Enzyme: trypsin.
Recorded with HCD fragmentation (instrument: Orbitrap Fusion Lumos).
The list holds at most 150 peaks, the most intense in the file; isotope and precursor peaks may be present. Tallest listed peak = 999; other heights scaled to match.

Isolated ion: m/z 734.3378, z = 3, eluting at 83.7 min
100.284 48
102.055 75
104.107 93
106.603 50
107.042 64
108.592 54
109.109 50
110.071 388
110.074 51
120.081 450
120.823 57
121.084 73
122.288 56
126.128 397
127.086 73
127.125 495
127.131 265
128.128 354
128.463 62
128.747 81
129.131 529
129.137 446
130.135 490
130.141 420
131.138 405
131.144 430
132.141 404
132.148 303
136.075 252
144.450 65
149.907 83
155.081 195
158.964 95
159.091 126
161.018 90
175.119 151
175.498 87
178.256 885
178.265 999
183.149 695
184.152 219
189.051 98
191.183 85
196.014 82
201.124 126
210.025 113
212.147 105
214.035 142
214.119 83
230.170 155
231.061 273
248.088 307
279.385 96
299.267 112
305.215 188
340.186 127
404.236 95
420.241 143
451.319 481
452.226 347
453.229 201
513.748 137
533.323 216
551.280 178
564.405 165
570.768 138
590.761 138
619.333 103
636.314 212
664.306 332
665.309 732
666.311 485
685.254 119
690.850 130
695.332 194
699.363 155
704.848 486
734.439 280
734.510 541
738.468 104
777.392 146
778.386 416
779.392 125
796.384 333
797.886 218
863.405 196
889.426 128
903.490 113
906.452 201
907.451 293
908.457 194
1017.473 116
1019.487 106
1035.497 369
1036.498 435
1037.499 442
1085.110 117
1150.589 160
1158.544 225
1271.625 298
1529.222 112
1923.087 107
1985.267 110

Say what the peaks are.
ion	m/z
y2	248.088
b2	551.280
b4	695.332
b5	796.384
b8	1158.544
b9	1271.625
b10++	704.848
b11++	797.886
b12++	863.405
y2-NH3	231.061
Imm-E	102.055
Imm-H	110.071
Imm-F	120.081
Imm-W	159.091
intact tag	305.215
reporter	126.128
reporter	127.125
reporter	127.131
reporter	128.128
reporter	129.131
reporter	129.137
reporter	130.135
reporter	130.141
reporter	131.138
reporter	131.144
reporter	132.141
reporter	132.148
Imm-F iso1	121.084

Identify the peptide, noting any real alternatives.
[TMTpro]-MDSGTFTNLHWMEVND, near certain, 98%

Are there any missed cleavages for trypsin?
Count: 0.

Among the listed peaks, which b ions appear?
b2, b4, b5, b8, b9, b10, b11 and b12.

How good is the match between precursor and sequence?
m/z calculated: 734.3369. Resulting error: +1.2 ppm.